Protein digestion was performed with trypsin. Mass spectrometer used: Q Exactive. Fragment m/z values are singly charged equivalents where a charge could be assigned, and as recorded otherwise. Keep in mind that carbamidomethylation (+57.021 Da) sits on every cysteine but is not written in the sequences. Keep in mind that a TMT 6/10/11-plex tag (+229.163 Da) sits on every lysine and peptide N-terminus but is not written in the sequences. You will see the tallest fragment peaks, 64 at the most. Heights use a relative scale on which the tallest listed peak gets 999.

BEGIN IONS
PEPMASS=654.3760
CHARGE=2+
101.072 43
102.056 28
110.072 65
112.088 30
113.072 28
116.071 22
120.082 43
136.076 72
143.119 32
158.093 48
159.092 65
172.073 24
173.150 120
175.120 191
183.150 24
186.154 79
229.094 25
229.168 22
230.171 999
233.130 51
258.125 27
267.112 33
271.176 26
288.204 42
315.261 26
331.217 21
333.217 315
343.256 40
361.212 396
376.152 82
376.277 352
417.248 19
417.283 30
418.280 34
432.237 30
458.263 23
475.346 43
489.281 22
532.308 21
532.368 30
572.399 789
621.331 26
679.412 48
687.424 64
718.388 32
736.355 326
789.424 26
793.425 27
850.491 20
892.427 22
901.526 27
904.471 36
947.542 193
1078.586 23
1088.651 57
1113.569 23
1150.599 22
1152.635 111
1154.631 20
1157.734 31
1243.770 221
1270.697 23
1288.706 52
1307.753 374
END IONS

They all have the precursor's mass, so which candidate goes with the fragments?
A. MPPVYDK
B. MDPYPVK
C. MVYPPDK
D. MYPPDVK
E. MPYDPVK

E, that is, MPYDPVK. Tally of matched b and y ions: 5 for A, 6 for B, 3 for C, 7 for D and 10 for E.

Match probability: 0.99
Peak annotations: imm(Y) at 136.076, tag ion at 230.171, a1 at 333.217, b1 at 361.212, internal PYD at 376.152, y1 at 376.277, b2 at 458.263, y2 at 475.346, y3 at 572.399, b3 at 621.331, y4 at 687.424, b4 at 736.355, y5 at 850.491, y6 at 947.542, precursor at 1307.753